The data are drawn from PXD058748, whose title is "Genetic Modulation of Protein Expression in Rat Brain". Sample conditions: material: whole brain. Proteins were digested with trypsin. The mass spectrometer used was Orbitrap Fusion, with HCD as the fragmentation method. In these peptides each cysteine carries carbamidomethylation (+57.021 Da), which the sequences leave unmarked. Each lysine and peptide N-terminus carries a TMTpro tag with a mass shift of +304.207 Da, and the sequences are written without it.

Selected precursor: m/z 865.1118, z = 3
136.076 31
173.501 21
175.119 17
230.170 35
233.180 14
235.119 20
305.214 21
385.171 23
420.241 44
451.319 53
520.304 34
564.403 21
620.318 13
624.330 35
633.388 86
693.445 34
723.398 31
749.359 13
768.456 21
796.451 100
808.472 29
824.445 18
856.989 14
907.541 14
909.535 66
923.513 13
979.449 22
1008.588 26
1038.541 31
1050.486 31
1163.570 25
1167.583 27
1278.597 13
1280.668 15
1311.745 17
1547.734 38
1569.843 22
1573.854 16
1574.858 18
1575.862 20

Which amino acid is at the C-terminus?
Residue: arginine (R).

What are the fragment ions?
175.119: y1 +R
620.318: y5
749.359: y6 +E
979.449: y8 +TE
1050.486: y9 +A
1163.570: y10 +L
1278.597: y11 +D
1547.734: y14 +PTA
520.304: b2 +TN
633.388: b3 +L
796.451: b4 +Y
909.535: b5 +I
768.456: a4
235.119: HP internal
385.171: PTAD internal
136.076: imm. Y
305.214: intact tag

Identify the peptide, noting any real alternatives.
- TNLYIHPTADLATEEVSQMR (confident)